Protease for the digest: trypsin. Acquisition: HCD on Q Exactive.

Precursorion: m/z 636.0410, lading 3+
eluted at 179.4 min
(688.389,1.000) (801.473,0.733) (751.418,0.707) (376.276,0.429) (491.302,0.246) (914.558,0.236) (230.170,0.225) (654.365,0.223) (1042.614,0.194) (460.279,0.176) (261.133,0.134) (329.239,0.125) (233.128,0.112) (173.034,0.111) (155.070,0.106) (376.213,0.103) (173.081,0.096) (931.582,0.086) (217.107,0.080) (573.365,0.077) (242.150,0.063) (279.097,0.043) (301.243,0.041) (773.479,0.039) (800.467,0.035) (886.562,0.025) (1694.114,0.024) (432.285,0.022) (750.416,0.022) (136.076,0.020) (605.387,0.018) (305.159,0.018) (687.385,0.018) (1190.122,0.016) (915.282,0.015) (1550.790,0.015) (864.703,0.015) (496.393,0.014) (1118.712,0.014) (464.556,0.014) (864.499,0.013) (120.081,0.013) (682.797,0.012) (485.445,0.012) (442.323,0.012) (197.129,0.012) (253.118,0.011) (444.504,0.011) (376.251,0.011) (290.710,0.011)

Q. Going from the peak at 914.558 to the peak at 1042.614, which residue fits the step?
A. The peaks are 128.056 apart, matching glutamine (Q) with residue mass 128.059.

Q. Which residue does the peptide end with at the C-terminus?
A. Lysine, i.e. K.

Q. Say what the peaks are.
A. imm Y (136.076); whole tag (230.170); int(LQ) (242.150); int(YD) (279.097); a1 (301.243); b1 (329.239); y4++ (376.213); y1 (376.276); a2 (432.285); b2 (460.279); y2 (491.302); b3 (573.365); y3 (654.365); b4 (688.389); y4 (751.418); a5 (773.479); b5 (801.473); y5 (864.499); a6 (886.562); b6 (914.558); b7 (1042.614)

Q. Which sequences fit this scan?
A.
#1 [TMT6plex]-VMLDLLQIPYDK[TMT6plex]	secure, 99%